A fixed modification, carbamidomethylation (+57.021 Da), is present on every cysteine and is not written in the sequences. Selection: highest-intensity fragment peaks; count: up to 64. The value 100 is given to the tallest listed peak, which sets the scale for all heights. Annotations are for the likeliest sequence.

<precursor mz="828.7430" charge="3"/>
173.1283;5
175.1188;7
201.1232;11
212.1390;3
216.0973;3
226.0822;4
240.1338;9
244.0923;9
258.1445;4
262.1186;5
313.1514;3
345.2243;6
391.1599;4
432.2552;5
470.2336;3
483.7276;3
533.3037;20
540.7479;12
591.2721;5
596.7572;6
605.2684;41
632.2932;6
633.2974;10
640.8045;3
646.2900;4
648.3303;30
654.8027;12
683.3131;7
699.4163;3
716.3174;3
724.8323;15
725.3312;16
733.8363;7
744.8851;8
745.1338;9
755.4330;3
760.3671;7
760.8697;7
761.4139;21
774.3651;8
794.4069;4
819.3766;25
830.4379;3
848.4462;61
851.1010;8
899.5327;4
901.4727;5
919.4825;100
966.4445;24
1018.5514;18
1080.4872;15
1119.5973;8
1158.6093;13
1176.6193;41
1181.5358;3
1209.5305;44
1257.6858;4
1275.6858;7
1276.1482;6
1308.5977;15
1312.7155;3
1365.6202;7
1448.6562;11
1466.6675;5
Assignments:
- y1 +R, 175.1188
- y3 +GI, 345.2243
- y4 +S, 432.2552
- y5 +T, 533.3037
- y6 +D, 648.3303
- y7 +I, 761.4139
- y8 +S, 848.4462
- y9 +A, 919.4825
- y10 +V, 1018.5514
- y11 +T, 1119.5973
- y12 +G, 1176.6193
- y13 +V, 1275.6858
- b4, 470.2336
- b5 +Y, 633.2974
- b6 +W, 819.3766
- b7 +F, 966.4445
- b7^2+, 483.7276
- b8 +N, 1080.4872
- b8^2+, 540.7479
- b9 +E, 1209.5305
- b9^2+, 605.2684
- b10 +V, 1308.5977
- b10^2+, 654.8027
- b11 +G, 1365.6202
- b11^2+, 683.3131
- b12 +T, 1466.6675
- b12^2+, 733.8363
- y8-H2O, 830.4379
- y9-H2O, 901.4727
- y12-H2O, 1158.6093
- y13-H2O, 1257.6858
- b9-NH3^2+, 596.7572
- b10-NH3^2+, 646.2900
- b12-H2O, 1448.6562
- b12-H2O^2+, 724.8323
- b13-H2O^2+, 774.3651
- a9, 1181.5358
- internal TV-CO, 173.1283
- internal TV, 201.1232
- internal NE-CO, 216.0973
- internal NE-H2O, 226.0822
- internal VGT-H2O, 240.1338
- internal NE, 244.0923
- internal VGT, 258.1445
- internal FN, 262.1186
- internal FNE, 391.1599
- b12-H2O^2+ iso1, 725.3312
Peptide: RPESYWFNEVGTVASIDTSGIR
Estimated probability: 99%
Mods: none
Monoisotopic mass: 2483.2081 Da
Precursor mass error: -0.4 ppm
Explained intensity: 89%
Bonds covered: 17 of 21
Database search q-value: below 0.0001
Residues whose order the peaks leave open: R1-S4, G20-I21

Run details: The sample: organism: Synechococcus; treatment: cyanophage infection. The peptides come from proteins digested with trypsin. Peptides were fragmented with HCD and the spectra were recorded on Q Exactive.